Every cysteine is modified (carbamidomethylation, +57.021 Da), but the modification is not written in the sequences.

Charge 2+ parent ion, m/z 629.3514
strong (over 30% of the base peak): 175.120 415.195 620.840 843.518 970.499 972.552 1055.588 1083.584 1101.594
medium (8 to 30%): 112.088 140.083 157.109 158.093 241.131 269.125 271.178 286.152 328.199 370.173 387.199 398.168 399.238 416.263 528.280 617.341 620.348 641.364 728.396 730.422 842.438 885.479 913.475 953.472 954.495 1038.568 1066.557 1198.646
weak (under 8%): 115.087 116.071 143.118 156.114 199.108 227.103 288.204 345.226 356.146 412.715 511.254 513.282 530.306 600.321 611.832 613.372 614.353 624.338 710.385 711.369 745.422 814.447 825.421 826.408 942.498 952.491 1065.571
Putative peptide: RQ[Deamidated]EILSNAGLR (confidence 99%)
Formula: C52H92N18O18; Precursor error: +3.6 ppm; Bond coverage: 10 of 10; Measured neutral mass: 1256.688 Da
Interpreted peaks: imm(R-NH3) = 112.09, y1-H2O = 157.11, y1-NH3 = 158.09, y1 = 175.12, b2-NH3 = 269.13, y2-NH3 = 271.18, b2 = 286.15, y2 = 288.20, y3-NH3 = 328.20, y3 = 345.23, a3 = 387.20, b3-NH3 = 398.17, y4-NH3 = 399.24, b7-H2O(2+) = 412.72, b3 = 415.20, y4 = 416.26, b4-NH3 = 511.25, y5-NH3 = 513.28, b4 = 528.28, y5 = 530.31, a5 = 613.37, y6 = 617.34, prec-H2O(2+) = 620.35, prec-NH3(2+) = 620.84, b5-NH3 = 624.34, b5 = 641.36, b6-H2O = 710.39, b6-NH3 = 711.37, b6 = 728.40, y7 = 730.42, a7 = 814.45, b7-NH3 = 825.42, b7 = 842.44, a8 = 885.48, b8 = 913.48, a9 = 942.50, b9-H2O = 952.49, b9-NH3 = 953.47, b9 = 970.50, y9 = 972.55, a10 = 1055.59, b10-H2O = 1065.57, b10-NH3 = 1066.56, b10 = 1083.58, y10 = 1101.59

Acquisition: This one is from Homo sapiens. Digested with trypsin. Fragment ions were generated by HCD.